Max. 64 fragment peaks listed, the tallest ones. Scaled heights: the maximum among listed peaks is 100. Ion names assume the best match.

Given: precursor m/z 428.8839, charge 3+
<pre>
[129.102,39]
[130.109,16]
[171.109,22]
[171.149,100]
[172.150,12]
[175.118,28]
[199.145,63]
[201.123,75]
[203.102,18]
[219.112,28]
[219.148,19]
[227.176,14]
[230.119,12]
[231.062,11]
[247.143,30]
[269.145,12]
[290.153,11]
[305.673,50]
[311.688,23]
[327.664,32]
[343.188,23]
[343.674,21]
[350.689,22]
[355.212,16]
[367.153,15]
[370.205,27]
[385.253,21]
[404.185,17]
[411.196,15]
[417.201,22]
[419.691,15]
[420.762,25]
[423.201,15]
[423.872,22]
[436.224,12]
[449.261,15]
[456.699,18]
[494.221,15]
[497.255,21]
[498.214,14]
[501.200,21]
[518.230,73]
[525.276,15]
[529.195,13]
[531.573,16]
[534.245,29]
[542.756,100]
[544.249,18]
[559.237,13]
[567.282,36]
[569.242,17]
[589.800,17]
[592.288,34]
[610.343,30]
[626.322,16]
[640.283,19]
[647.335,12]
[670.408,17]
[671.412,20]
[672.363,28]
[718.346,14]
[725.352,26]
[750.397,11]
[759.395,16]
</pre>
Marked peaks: y4 (518.230), b6 (567.282), b7^2 (327.664), y1 (175.118), y4-NH3 (501.200), y3 (404.185), parent-NH3^3 (423.201), y6 (718.346), y8-NH3^2 (436.224)
Ranked matches:
  GHTTGLSLNNDR	0.90
Mods: none
Precursor mass error: +6.3 ppm
Protein match: Microsomal triglyceride transfer protein large subunit (MTTP, P55157)
Protein positions: 21-32
Taxon: Homo sapiens
Precursor neutral mass: 1283.630 Da

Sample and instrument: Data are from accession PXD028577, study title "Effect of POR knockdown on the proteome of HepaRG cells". Taxon: Homo sapiens. The protease used was trypsin. Mass spectrometer: 6550 iFunnel Q-TOF LC/MS.